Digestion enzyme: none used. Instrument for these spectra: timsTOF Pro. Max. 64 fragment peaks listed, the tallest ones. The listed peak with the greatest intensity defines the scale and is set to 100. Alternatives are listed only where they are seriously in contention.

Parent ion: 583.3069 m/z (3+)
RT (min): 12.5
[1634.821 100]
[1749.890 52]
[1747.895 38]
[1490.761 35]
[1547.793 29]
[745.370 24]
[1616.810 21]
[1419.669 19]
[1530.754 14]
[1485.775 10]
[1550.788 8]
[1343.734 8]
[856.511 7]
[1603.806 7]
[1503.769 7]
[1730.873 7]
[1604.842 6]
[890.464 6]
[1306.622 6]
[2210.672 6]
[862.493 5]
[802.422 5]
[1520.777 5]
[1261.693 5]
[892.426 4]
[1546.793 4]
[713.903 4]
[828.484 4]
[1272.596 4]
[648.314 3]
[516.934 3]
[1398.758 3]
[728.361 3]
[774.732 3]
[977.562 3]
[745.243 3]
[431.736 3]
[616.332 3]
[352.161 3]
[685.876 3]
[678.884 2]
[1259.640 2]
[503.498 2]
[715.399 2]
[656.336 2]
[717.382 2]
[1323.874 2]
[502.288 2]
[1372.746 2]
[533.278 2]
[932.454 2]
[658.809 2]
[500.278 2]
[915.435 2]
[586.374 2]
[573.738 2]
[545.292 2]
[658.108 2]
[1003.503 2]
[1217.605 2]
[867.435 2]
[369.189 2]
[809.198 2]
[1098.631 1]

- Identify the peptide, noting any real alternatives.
  ISKIREEFPDRIMN - 0.99

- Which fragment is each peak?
  369.189 -> PDR internal, 502.288 -> b8^2, 533.278 -> y4, 648.314 -> y5, 745.370 -> y6, 892.426 -> y7, 1306.622 -> y10, 1530.754 -> y12-17, 1547.793 -> y12, 1616.810 -> y13-18, 1634.821 -> y13

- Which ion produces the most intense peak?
  Identity of m/z 1634.821: y13 - the last 13 residues (SKIREEFPDRIMN), charge 1+.

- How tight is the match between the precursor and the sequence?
  The error is -5.6 ppm relative to the theoretical m/z of 583.3102.

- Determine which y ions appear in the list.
  y4, y5, y6, y7, y10, y12 and y13.